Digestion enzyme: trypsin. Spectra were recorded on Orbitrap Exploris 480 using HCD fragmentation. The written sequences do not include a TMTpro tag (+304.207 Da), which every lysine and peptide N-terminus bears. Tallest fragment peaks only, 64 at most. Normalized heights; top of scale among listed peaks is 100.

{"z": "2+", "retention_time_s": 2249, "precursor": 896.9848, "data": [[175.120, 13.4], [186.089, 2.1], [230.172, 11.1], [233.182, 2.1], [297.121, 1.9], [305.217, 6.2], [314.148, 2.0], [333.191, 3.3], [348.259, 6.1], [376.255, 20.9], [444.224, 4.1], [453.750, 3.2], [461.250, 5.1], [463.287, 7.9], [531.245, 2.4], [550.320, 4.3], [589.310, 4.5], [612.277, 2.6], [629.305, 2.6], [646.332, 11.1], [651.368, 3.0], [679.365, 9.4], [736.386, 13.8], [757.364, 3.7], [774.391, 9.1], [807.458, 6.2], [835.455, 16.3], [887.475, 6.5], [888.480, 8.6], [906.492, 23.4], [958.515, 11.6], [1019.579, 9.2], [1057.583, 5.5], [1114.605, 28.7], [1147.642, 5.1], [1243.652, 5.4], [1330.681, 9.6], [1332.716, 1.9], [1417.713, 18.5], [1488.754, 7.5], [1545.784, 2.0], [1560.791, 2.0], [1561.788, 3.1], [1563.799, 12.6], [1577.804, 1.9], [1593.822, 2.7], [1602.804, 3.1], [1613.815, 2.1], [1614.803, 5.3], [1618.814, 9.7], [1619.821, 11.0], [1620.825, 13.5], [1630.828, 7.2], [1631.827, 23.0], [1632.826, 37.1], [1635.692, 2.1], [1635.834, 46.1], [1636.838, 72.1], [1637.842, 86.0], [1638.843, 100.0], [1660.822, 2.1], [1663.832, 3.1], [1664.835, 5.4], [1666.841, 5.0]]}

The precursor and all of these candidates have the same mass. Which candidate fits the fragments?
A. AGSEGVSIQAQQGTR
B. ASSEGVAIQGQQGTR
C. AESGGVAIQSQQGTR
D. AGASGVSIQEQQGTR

Answer: B

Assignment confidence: 99%
Fragment ions:
m/z 175.12: y_1
m/z 305.22: whole tag
m/z 314.15: internal QGQ
m/z 333.19: y_3
m/z 348.26: a_1
m/z 376.26: b_1
m/z 444.22: y_4-NH3
m/z 461.25: y_4
m/z 463.29: b_2
m/z 550.32: b_3
m/z 589.31: y_5
m/z 629.31: y_6-NH3
m/z 646.33: y_6
m/z 651.37: a_4
m/z 679.37: b_4
m/z 736.39: b_5
m/z 757.36: y_7-NH3
m/z 774.39: y_7
m/z 807.46: a_6
m/z 835.46: b_6
m/z 887.48: y_8
m/z 906.49: b_7
m/z 958.52: y_9
m/z 1019.58: b_8
m/z 1057.58: y_10
m/z 1114.61: y_11
m/z 1147.64: b_9
m/z 1243.65: y_12
m/z 1330.68: y_13
m/z 1332.72: b_11
m/z 1417.71: y_14